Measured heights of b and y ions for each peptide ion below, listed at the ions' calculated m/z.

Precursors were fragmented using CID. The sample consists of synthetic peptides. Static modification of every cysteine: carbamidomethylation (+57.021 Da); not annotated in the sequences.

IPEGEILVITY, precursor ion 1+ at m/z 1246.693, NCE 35
397.208 1 b(4)
495.281 1 y(4)
526.251 15 b(5)
608.365 1 y(5)
639.335 29 b(6)
752.419 20 b(7)
851.487 100 b(8)
907.513 1 y(8)
964.571 66 b(9)
1036.556 1 y(9)
1065.619 10 b(10)
1133.609 1 y(10)

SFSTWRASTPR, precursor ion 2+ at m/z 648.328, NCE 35
235.108 24 b(2)
266.148 3 y(5)^2
272.172 30 y(2)
322.140 18 b(3)
344.198 3 y(6)^2
373.219 33 y(3)
383.188 4 b(6)^2
423.187 5 b(4)
437.238 18 y(7)^2
460.251 36 y(4)
462.222 18 b(8)^2
512.746 16 b(9)^2
531.278 100 y(9)^2
531.289 100 y(5)
561.272 16 b(10)^2
687.390 15 y(6)
765.368 36 b(6)
836.405 29 b(7)
873.469 4 y(7)
923.437 41 b(8)
1024.485 70 b(9)
1061.549 9 y(9)
1121.537 21 b(10)

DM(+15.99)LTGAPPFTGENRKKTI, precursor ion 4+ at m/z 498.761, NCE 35
163.785 1 y(4)^3
181.126 1 y(3)^2
215.818 1 y(5)^3
233.150 1 y(2)
245.173 1 y(4)^2
253.833 1 y(6)^3
263.070 3 b(2)
296.847 1 y(7)^3
323.224 1 y(5)^2
361.245 1 y(3)
376.154 2 b(3)
380.245 2 y(6)^2
398.559 1 y(10)^3
430.910 3 y(11)^3
444.767 1 y(7)^2
463.261 100 y(12)^3
473.277 3 y(8)^2
477.201 2 b(4)
486.940 3 y(13)^3
505.947 1 y(14)^3
523.801 4 y(9)^2
534.223 3 b(5)
539.630 10 y(15)^3
544.600 1 b(15)^3
577.325 10 y(16)^3
587.298 8 b(16)^3
597.336 8 y(10)^2
605.260 28 b(6)
620.981 1 b(17)^3
626.336 1 y(17)^3
645.862 68 y(11)^2
694.388 16 y(12)^2
702.313 1 b(7)
729.907 1 y(13)^2
752.348 1 b(14)^2
758.418 3 y(14)^2
759.484 1 y(6)
799.365 1 b(8)
808.941 1 y(15)^2
816.396 1 b(15)^2
865.483 1 y(16)^2
946.434 1 b(9)
1046.595 1 y(9)

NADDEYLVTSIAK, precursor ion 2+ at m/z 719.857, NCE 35
218.150 5 y(2)
301.114 5 b(3)
331.234 8 y(3)
366.237 1 y(7)^2
416.141 11 b(4)
418.266 44 y(4)
512.290 1 y(9)^2
519.314 100 y(5)
545.184 25 b(5)
618.382 79 y(6)
627.317 4 y(11)^2
662.835 6 y(12)^2
708.247 22 b(6)
731.466 76 y(7)
821.331 24 b(7)
894.529 81 y(8)
920.400 35 b(8)
1021.447 22 b(9)
1023.572 30 y(9)
1108.479 4 b(10)
1138.599 45 y(10)
1221.563 3 b(11)
1253.626 82 y(11)
1292.600 8 b(12)
1324.663 1 y(12)

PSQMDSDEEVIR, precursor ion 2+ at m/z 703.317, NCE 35
288.203 11 y(2)
313.151 20 b(3)
387.271 14 y(3)
444.191 13 b(4)
481.725 1 y(8)^2
516.314 20 y(4)
547.245 1 y(9)^2
559.218 52 b(5)
611.274 20 y(10)^2
645.357 47 y(5)
646.250 17 b(6)
654.790 11 y(11)^2
760.384 25 y(6)
761.277 24 b(7)
847.416 100 y(7)
890.320 4 b(8)
962.443 99 y(8)
1019.362 7 b(9)
1093.483 91 y(9)
1118.431 10 b(10)
1221.542 23 y(10)
1231.515 12 b(11)
1308.574 24 y(11)

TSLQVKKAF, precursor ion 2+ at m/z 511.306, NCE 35
166.086 15 y(1)
189.087 9 b(2)
237.123 18 y(2)
247.160 1 y(4)^2
302.171 3 b(3)
329.200 4 b(6)^2
360.724 5 y(6)^2
365.218 28 y(3)
393.248 6 b(7)^2
417.266 100 y(7)^2
428.766 64 b(8)^2
430.230 13 b(4)
460.782 40 y(8)^2
493.313 62 y(4)
529.298 13 b(5)
592.382 41 y(5)
657.393 4 b(6)
720.440 24 y(6)
785.488 27 b(7)
833.524 14 y(7)
856.525 9 b(8)
920.556 1 y(8)

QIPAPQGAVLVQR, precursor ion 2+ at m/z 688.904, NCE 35
242.150 5 b(2)
303.178 3 y(2)
339.203 1 b(3)
343.221 1 y(6)^2
371.732 1 y(7)^2
402.246 3 y(3)
410.240 2 b(4)
435.761 1 y(8)^2
484.288 27 y(9)^2
507.293 1 b(5)
515.330 6 y(4)
519.806 1 y(10)^2
568.333 100 y(11)^2
614.398 3 y(5)
624.875 1 y(12)^2
635.351 1 b(6)
685.436 1 y(6)
742.457 4 y(7)
763.410 1 b(8)
862.478 3 b(9)
870.516 1 y(8)
967.568 10 y(9)
975.562 2 b(10)
1038.605 1 y(10)
1074.631 1 b(11)
1135.658 30 y(11)
1202.689 1 b(12)
1248.742 1 y(12)

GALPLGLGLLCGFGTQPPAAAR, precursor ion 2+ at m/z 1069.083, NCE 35
317.193 2 y(3)
339.203 1 b(4)
388.230 1 y(4)
452.287 1 b(5)
485.283 3 y(5)
509.308 2 b(6)
582.336 100 y(6)
616.796 1 y(12)^2
622.392 4 b(7)
679.414 3 b(8)
710.394 9 y(7)
729.880 1 y(14)^2
758.390 1 y(15)^2
792.498 7 b(9)
811.442 7 y(8)
814.932 1 y(16)^2
843.443 3 y(17)^2
868.464 22 y(9)
899.985 1 y(18)^2
905.582 13 b(10)
948.512 66 y(19)^2
1005.054 4 y(20)^2
1015.532 6 y(10)
1065.613 1 b(11)
1072.553 1 y(11)
1122.634 3 b(12)
1232.584 25 y(12)
1269.702 16 b(13)
1326.724 5 b(14)
1345.668 15 y(13)
1427.771 6 b(15)
1458.752 5 y(14)
1515.774 15 y(15)
1555.830 58 b(16)
1628.858 2 y(16)
1652.883 1 b(17)
1685.879 3 y(17)
1749.936 1 b(18)
1798.963 1 y(18)
1820.973 2 b(19)
1892.010 3 b(20)
1896.016 1 y(19)
1963.047 2 b(21)

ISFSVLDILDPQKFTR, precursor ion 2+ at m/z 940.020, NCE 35
276.167 1 y(2)
348.192 1 b(3)
423.235 3 y(3)
435.224 1 b(4)
534.292 3 b(5)
551.330 2 y(4)
559.322 1 y(9)^2
616.835 1 y(10)^2
647.376 2 b(6)
673.377 3 y(11)^2
679.389 1 y(5)
722.912 3 y(12)^2
762.403 7 b(7)
766.428 6 y(13)^2
776.441 100 y(6)
802.440 1 b(14)^2
839.962 8 y(14)^2
852.964 1 b(15)^2
875.487 6 b(8)
883.478 6 y(15)^2
891.468 25 y(7)
988.571 4 b(9)
1004.552 25 y(8)
1103.598 7 b(10)
1117.636 18 y(9)
1200.651 1 b(11)
1232.663 20 y(10)
1328.710 1 b(12)
1345.747 18 y(11)
1444.816 2 y(12)
1456.805 1 b(13)
1531.848 1 y(13)
1603.873 1 b(14)
1678.916 1 y(14)
1704.921 1 b(15)
1765.948 1 y(15)

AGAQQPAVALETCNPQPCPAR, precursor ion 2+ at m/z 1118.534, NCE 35
328.162 2 b(4)
343.209 4 y(3)
456.220 15 b(5)
503.239 2 y(4)
553.273 2 b(6)
600.292 53 y(5)
624.310 6 b(7)
665.287 1 y(11)^2
723.378 33 b(8)
728.351 4 y(6)
757.348 1 y(13)^2
794.416 17 b(9)
806.882 1 y(14)^2
825.404 70 y(7)
842.401 1 y(15)^2
890.927 13 y(16)^2
907.500 18 b(10)
939.447 34 y(8)
954.956 11 y(17)^2
1018.986 6 y(18)^2
1036.542 19 b(11)
1054.504 9 y(19)^2
1083.015 3 y(20)^2
1099.477 24 y(9)
1137.590 3 b(12)
1200.525 48 y(10)
1297.620 9 b(13)
1329.567 50 y(11)
1411.663 26 b(14)
1442.651 49 y(12)
1508.716 3 b(15)
1513.689 100 y(13)
1612.757 15 y(14)
1636.775 24 b(16)
1683.794 4 y(15)
1733.828 1 b(17)
1780.847 78 y(16)
1893.858 5 b(18)
1908.906 2 y(17)
1990.911 1 b(19)

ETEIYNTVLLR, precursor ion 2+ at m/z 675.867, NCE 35
231.098 2 b(2)
288.203 15 y(2)
301.205 1 y(5)^2
358.227 1 y(6)^2
360.140 8 b(3)
401.287 43 y(3)
473.224 10 b(4)
496.300 1 y(8)^2
500.355 20 y(4)
560.822 4 y(9)^2
601.403 16 y(5)
611.346 1 y(10)^2
636.288 8 b(5)
715.446 45 y(6)
750.330 2 b(6)
851.378 3 b(7)
878.509 100 y(7)
950.447 6 b(8)
991.594 17 y(8)
1063.531 6 b(9)
1120.636 9 y(9)
1176.615 5 b(10)

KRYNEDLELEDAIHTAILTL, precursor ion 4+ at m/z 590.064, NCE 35
188.108 1 b(4)^3
224.637 1 b(3)^2
231.122 1 b(5)^3
233.150 21 y(2)
269.465 1 b(6)^3
281.658 1 b(4)^2
285.203 1 b(2)
307.159 1 b(7)^3
346.180 7 b(5)^2
346.234 7 y(3)
350.173 1 b(8)^3
403.693 15 b(6)^2
430.882 1 b(10)^3
441.276 3 y(8)^2
448.267 1 b(3)
459.318 3 y(4)
469.225 2 b(11)^3
492.904 1 b(12)^3
524.757 10 b(8)^2
530.355 2 y(5)
530.598 2 b(13)^3
534.308 4 y(10)^2
562.310 4 b(4)
581.299 34 b(9)^2
609.967 5 b(15)^3
631.403 1 y(6)
655.372 1 y(12)^2
691.352 2 b(5)
703.333 12 b(11)^2
738.852 9 b(12)^2
768.461 5 y(7)
776.435 1 y(14)^2
795.394 9 b(13)^2
806.379 2 b(6)
863.923 2 b(14)^2
881.545 1 y(8)
898.470 1 y(16)^2
914.447 1 b(15)^2
919.463 1 b(7)
949.966 42 b(16)^2
952.583 2 y(9)
955.491 1 y(17)^2
1006.508 100 b(17)^2
1048.506 1 b(8)
1063.050 17 b(18)^2
1067.609 1 y(10)
1161.590 1 b(9)
1196.652 1 y(11)
1290.632 1 b(10)
1405.659 1 b(11)